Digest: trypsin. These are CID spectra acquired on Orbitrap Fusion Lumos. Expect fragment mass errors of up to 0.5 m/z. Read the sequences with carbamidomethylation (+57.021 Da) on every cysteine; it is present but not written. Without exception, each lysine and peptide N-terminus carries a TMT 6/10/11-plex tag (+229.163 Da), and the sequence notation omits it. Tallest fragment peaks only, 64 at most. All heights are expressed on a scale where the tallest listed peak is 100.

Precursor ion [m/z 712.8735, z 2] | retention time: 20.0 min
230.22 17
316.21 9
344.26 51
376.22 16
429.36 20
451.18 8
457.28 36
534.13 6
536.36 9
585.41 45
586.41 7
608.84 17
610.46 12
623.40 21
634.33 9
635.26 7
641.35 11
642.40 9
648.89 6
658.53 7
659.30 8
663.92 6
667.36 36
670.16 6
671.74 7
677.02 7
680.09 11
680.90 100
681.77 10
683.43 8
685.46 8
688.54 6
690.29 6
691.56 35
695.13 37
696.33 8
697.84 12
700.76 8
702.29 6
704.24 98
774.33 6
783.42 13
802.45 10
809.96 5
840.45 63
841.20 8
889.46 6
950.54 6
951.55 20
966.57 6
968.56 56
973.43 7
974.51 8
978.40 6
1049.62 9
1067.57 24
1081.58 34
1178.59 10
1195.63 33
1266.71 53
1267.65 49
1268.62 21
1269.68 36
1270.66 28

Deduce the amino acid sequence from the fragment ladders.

The precursor at m/z 712.8735 with charge 2+ has a neutral mass of 1423.732 Da.

y series, read from the C-terminus, starting from water plus a proton (19.018):
y1 376.22: +357.20 = K(+229.16)
y2 536.36: +160.14 = C(+57.02)
y3 623.40: +87.04 = S
y4 783.42: +160.02 = C(+57.02)
y5 840.45: +57.03 = G
y6 968.56: +128.11 = Q
y7 1081.58: +113.02 = L/I
Delta (MH+ - last y): 343.16 = N with the terminal +229.16

b series | from N-terminus | start H+ (1.007):
b1 344.26: +343.25 = N with the terminal +229.16
b2 457.28: +113.02 = L/I
b3 585.41: +128.13 = Q
b5 802.45: +217.04 = a mass that would fit C(+57.02) + G
b6 889.46: +87.01 = S
b7 1049.62: +160.16 = C(+57.02)
Gap between the last b ion and the whole peptide (MH+, less water): 357.11 = K(+229.16)

The peptide NIQGCSCK is the match, with a theoretical mass of 1423.732 Da. These steps cannot tell L from I.

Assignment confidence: 99%
Labelled peaks:
ion	m/z
a1	316.21
b1	344.26
y1	376.22
a2	429.36
b2	457.28
y2	536.36
b3	585.41
b3+i	586.41
y3	623.40
precursor-H2O(2+)	704.24
y4	783.42
b5	802.45
y5	840.45
b6	889.46
y6-H2O	950.54
y6-NH3	951.55
y6	968.56
b7	1049.62
y7	1081.58